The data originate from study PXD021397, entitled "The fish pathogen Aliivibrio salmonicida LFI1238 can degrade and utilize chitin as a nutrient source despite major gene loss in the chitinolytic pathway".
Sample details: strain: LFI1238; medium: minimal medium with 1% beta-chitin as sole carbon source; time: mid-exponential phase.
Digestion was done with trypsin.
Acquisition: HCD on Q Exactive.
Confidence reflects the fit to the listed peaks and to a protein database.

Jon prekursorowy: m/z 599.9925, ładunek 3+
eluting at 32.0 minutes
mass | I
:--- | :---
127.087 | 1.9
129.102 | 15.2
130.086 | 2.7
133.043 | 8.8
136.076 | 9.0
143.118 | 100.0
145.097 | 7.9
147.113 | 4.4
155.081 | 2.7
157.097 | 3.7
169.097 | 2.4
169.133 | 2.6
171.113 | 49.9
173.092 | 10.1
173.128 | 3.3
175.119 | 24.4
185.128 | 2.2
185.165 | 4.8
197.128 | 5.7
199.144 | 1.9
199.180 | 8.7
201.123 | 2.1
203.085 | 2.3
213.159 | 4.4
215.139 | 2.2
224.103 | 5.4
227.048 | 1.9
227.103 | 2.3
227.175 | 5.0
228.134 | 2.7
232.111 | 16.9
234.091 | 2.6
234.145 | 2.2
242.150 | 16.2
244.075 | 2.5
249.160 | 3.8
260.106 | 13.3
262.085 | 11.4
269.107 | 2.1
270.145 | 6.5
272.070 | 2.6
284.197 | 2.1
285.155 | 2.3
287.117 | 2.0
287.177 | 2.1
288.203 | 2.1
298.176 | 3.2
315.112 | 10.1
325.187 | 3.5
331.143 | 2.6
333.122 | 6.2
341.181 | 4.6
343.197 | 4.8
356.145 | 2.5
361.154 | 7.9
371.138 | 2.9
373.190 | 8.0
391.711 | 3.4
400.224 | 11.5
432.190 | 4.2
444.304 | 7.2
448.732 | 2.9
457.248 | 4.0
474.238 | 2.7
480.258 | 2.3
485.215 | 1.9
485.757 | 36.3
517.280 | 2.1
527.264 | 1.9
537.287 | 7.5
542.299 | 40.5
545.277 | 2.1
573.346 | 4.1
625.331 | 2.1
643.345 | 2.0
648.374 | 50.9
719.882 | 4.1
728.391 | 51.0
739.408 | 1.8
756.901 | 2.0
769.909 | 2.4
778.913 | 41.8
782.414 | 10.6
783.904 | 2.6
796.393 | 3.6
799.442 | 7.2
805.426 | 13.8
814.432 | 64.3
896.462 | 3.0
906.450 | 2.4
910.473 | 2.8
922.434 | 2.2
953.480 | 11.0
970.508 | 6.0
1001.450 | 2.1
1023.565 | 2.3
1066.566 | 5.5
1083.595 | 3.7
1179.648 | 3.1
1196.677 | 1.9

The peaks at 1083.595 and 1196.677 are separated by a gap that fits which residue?
A difference of 113.082 is observed; it matches leucine or isoleucine (L/I), residue mass 113.084.

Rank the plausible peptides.
GIATC(cam)VLLGNPEEIRR, very high, 99%

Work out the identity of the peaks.
143.12 a2, 814.43 y14^2+, 728.39 y12^2+, 648.37 y11^2+, 171.11 b2, 778.91 y13^2+, 542.30 y9^2+, 485.76 y8^2+, 175.12 y1, 232.11 internal C(cam)V-CO, 242.15 b3, 805.43 y14-H2O^2+, 260.11 internal C(cam)V, 400.22 y6^2+, 262.09 internal TC(cam), 953.48 y8-NH3, 782.41 y6-NH3, 173.09 internal AT, 315.11 internal ATC(cam)-H2O, 133.04 imm. C(cam), 199.18 internal LL-CO, 373.19 internal C(cam)VL, 145.10 internal AT-CO, 361.15 internal TC(cam)V, 444.30 y3, 799.44 y6, 333.12 internal ATC(cam), 970.51 y8, 1066.57 y9-NH3, 227.18 internal LL, 185.17 internal VL-CO, 343.20 b4, 213.16 internal VL, 432.19 internal ATC(cam)V, 719.88 y12-NH3^2+, 573.35 y4, 457.25 y7^2+, 1083.60 y9, 325.19 b4-H2O, 391.71 y6-NH3^2+, 1179.65 y10-NH3, 896.46 y7-NH3, 448.73 y7-NH3^2+, 155.08 internal AT-H2O, 474.24 internal TC(cam)VL, 234.09 internal TC(cam)-CO, 244.08 internal TC(cam)-H2O, 356.15 internal PEE, 769.91 y13-H2O^2+, 227.10 internal PE, 285.16 internal LGN, 185.13 internal IA, 625.33 internal PEEIR, 287.18 y4^2+, 284.20 internal LLG, 485.22 b5-H2O, 1196.68 y10